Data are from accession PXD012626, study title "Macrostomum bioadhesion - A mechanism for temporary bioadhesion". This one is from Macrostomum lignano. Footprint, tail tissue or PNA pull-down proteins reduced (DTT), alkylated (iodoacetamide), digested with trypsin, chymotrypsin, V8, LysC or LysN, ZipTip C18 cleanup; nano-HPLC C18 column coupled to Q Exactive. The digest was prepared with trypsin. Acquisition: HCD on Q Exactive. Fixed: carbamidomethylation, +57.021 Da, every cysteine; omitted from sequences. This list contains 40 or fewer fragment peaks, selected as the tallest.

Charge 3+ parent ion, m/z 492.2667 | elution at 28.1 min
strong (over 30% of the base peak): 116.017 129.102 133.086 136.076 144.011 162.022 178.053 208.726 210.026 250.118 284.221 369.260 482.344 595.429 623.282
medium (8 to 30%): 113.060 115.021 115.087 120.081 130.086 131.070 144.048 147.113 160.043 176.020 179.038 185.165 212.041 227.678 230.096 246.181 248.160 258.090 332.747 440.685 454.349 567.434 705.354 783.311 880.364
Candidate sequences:
* LVRLIPCGGCTTK - 0.99
PTMs: only the fixed ones
Formula: C62H111N19O18S2
Error: -0.9 ppm
Explained intensity: 33%
Bonds covered: 7 of 12
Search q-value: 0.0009
Measured neutral mass: 1473.778 Da
Residues whose order the peaks leave open: L1-R3, G8-T11
Ions assigned:
y1-18 129.102
y1-17 130.086
y1 147.113
a2 185.165
y2 248.160
b3 369.260
y8(2+) 440.685
a4 454.349
b4 482.344
a5 567.434
b5 595.429
y6 623.282
y7 783.311
y8 880.364